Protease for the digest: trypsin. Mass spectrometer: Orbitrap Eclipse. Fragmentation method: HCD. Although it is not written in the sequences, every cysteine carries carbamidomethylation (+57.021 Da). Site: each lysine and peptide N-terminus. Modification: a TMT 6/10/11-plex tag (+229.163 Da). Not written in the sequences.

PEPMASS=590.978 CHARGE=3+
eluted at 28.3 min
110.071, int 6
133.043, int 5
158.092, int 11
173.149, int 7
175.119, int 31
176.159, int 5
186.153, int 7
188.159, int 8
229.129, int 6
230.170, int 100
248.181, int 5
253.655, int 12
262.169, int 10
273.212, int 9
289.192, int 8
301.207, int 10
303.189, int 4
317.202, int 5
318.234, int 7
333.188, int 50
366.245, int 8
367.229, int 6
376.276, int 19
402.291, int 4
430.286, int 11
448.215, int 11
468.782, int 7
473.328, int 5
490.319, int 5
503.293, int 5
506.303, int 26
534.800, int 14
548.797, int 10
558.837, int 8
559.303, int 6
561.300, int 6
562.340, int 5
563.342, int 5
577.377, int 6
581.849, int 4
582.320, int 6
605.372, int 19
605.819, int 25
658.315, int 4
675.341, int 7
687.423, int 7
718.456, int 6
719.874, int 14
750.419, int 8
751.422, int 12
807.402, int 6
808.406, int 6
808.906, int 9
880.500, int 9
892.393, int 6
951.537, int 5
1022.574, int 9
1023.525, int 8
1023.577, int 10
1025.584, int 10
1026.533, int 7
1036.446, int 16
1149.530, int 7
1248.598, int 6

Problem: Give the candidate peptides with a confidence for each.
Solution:
  HRVIGSGCNLDSAR (prob. 99%)

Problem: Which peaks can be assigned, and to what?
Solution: 175.119 y1+ +R, 333.188 y3+ +SA, 448.215 y4+ +D, 561.300 y5+ +L, 675.341 y6+ +N, 892.393 y8+ +GC, 1036.446 y10+ +GS, 1149.530 y11+ +I, 1248.598 y12+ +V, 367.229 b1+ +H, 262.169 b2++ +R, 468.782 b7++, 548.797 b8++ +C, 605.819 b9++ +N, 719.874 b11++ +LD, 158.092 y1-NH3+, 229.129 y2-NH3+, 658.315 y6-NH3+, 506.303 b2-NH3+, 253.655 b2-NH3++, 605.372 b3-NH3+, 303.189 b3-NH3++, 718.456 b4-NH3+, 110.071 immonium H, 133.043 immonium C(cam), 230.170 tag ion

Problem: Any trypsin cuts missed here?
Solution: The count is 1, after R2.